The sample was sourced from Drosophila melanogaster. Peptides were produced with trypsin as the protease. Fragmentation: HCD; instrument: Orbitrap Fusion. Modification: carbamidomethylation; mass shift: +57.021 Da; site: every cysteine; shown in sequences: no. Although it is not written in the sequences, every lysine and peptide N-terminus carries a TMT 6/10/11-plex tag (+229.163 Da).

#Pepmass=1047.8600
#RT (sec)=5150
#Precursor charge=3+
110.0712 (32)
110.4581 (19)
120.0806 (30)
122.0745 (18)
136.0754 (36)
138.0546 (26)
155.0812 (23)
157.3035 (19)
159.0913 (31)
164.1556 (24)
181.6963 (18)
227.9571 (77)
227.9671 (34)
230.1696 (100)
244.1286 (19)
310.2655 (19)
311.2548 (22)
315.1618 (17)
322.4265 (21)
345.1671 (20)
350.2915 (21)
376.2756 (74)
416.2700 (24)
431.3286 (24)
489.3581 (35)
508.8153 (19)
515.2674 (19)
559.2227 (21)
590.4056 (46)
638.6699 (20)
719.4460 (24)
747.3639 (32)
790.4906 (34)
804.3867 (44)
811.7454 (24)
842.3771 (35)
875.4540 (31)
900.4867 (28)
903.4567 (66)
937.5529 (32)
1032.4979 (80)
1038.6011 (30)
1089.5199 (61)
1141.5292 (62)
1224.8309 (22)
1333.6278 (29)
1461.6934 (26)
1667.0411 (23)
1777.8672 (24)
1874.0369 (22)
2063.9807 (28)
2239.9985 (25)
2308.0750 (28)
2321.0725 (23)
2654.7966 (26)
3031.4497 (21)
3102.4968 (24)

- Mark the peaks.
  376.2756 y1 +K; 489.3581 y2 +I; 590.4056 y3 +T; 719.4460 y4 +E; 790.4906 y5 +A; 937.5529 y6 +F; 1038.6011 y7 +T; 416.2700 b2 +SV; 747.3639 b5 +NGC; 804.3867 b6 +G; 903.4567 b7 +V; 1032.4979 b8 +E; 1089.5199 b9 +G; 1333.6278 b11 +PF; 1461.6934 b12 +Q; 875.4540 a7; 120.0806 Imm-F; 159.0913 Imm-W; 230.1696 cleaved tag

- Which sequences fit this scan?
  #1 SVNGCGVEGPFQVNENWTFAETIK, 99%

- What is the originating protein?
  Proteasome subunit beta type-4 (Prosbeta7, Q9VNA5), residues 243 to 266.

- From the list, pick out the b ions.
  b2, b5, b6, b7, b8, b9, b11 and b12.

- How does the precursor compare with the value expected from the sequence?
  Computed m/z 1047.8620, giving -1.9 ppm error.

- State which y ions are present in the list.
  y1, y2, y3, y4, y5, y6 and y7.